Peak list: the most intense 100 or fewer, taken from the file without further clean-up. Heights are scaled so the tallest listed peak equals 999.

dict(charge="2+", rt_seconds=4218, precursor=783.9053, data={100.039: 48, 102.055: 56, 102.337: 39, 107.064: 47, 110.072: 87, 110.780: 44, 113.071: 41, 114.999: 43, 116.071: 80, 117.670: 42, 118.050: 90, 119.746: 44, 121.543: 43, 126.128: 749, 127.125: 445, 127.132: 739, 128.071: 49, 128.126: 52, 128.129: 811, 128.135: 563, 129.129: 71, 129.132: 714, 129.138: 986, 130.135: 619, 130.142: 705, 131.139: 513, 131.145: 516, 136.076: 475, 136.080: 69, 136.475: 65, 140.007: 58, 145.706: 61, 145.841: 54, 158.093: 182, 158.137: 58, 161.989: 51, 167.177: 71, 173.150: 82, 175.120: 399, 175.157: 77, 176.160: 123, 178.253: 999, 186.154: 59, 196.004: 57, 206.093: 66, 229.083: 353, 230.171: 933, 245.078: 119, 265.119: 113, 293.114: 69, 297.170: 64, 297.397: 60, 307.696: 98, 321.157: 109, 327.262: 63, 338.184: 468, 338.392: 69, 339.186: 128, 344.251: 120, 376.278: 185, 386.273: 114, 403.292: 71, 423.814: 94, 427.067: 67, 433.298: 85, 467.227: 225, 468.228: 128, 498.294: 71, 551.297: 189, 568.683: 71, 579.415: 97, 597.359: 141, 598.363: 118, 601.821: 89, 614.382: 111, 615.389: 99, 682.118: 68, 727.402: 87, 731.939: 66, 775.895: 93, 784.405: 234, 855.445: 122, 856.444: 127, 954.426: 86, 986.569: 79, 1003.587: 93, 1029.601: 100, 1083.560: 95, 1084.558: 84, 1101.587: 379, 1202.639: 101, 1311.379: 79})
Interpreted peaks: {"129.138": "tag reporter", "230.171": "whole tag", "128.129": "tag reporter", "126.128": "tag reporter", "127.132": "tag reporter", "129.132": "tag reporter", "130.142": "tag reporter", "130.135": "tag reporter", "128.135": "tag reporter", "131.145": "tag reporter", "131.139": "tag reporter", "136.076": "Y immonium", "338.184": "y2", "127.125": "tag reporter", "175.120": "y1", "467.227": "y3", "158.093": "y1-NH3", "597.359": "b3-NH3", "339.186": "y2+i", "468.228": "y3+i", "856.444": "b5-NH3+i", "855.445": "b5-NH3", "386.273": "b1", "614.382": "b3", "321.157": "y2-NH3", "1083.560": "b7-NH3", "1084.558": "b7-NH3+i", "129.129": "tag reporter", "102.055": "E immonium", "128.126": "tag reporter"}
Interpretation: [TMT6plex]-RLDEELDEYR [0.98]
Mods: a TMT 6/10/11-plex tag on the N-terminus | Formula: C64[13C]4H108N17[15N]O24 | Calculated monoisotopic mass: 1565.7888 Da | Error: +4.6 ppm | Bond coverage: 5 of 9 | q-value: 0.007 | Species: Desulfitobacterium hafniense | Neutral mass: 1565.796 Da | Order not fixed by the main ion series: L2-D3, E4-D7

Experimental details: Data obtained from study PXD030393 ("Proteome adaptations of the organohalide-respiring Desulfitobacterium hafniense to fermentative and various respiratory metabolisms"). The sample was sourced from Desulfitobacterium hafniense DCB-2. Sample conditions: strain: DCB-2; material: cells; extract: OFF-Gel peptide fraction; fraction: 01. Proteolysis: trypsin. Instrument: Orbitrap Fusion Lumos; fragmentation: HCD.